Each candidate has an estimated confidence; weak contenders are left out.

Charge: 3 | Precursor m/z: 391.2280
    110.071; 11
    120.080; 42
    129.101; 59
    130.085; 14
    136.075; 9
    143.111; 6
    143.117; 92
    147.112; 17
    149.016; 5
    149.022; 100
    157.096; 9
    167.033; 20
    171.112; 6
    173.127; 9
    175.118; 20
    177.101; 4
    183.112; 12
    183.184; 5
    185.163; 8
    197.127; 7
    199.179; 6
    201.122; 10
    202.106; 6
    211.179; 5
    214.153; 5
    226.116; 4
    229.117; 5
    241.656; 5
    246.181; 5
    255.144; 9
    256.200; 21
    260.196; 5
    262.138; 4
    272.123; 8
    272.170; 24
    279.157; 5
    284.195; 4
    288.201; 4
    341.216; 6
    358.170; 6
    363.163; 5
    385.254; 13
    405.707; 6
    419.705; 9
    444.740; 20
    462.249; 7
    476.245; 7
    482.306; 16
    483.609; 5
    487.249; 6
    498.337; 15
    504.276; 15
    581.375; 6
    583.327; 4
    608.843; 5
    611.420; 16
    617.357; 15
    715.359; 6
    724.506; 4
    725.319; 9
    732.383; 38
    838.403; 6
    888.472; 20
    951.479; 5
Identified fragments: a2 (143.12); y1-18 (129.10); a3 (256.20); y7^2+ (444.74); y7 (888.47); y1 (147.11); b9-18^2+ (504.28); y1-17 (130.09); y3 (341.22); b2 (171.11); b3 (284.20)
Top hit: GLLRIMM[+15.9949]PPK
How sure: tentative
Other contenders: GLLRIM[+15.9949]MPPK - tentative
The site of the modification is ambiguous.
Source protein: Heparan sulfate 2-O-sulfotransferase 1 (HS2ST1, Q7LGA3)
Protein positions: 2-11
Species: Homo sapiens
Measured neutral mass: 1170.662 Da

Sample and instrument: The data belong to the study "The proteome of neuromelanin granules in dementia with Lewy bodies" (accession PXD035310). Sample organism: Homo sapiens. For digestion, trypsin was used. The fragmentation method was HCD, and the measurements were made on Orbitrap Fusion Lumos.